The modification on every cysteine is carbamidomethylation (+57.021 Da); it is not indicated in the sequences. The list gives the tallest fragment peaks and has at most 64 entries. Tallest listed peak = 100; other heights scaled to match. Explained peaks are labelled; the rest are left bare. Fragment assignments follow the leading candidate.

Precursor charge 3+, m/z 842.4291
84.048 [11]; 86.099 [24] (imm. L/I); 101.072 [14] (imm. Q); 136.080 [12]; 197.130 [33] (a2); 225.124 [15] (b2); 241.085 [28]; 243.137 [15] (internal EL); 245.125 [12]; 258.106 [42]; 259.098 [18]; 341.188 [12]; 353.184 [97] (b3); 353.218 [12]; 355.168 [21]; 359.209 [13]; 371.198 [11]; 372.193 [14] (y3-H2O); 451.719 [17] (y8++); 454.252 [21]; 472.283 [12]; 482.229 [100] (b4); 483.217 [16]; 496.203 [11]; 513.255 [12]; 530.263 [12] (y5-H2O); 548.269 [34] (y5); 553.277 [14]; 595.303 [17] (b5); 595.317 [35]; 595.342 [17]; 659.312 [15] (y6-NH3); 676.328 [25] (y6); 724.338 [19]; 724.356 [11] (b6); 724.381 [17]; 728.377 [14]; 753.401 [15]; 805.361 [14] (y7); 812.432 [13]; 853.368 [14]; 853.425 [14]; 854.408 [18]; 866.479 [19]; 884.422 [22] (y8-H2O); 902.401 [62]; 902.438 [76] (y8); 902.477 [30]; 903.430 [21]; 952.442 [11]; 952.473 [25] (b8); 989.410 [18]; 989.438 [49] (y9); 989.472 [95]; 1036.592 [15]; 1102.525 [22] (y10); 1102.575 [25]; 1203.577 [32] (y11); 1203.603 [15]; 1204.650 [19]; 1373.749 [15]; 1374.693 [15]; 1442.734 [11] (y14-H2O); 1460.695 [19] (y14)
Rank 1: [-17.0265]-QIQELEEVLSGLTLSPEQGTNEK
P(correct): 0.99
Modifications: cyclisation to pyroglutamate on the N-terminus; Elemental formula: C108H177N27O42; Calculated monoisotopic mass: 2524.2544 Da; Cleavages seen: 14 of 22; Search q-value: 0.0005; Order not fixed by the main ion series: Q1-I2, E7-V8, S10-L12, G19-K23

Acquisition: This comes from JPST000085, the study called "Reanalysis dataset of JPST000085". Species sampled: Homo sapiens. Proteolysis was carried out with trypsin. The spectra were recorded on TripleTOF 5600.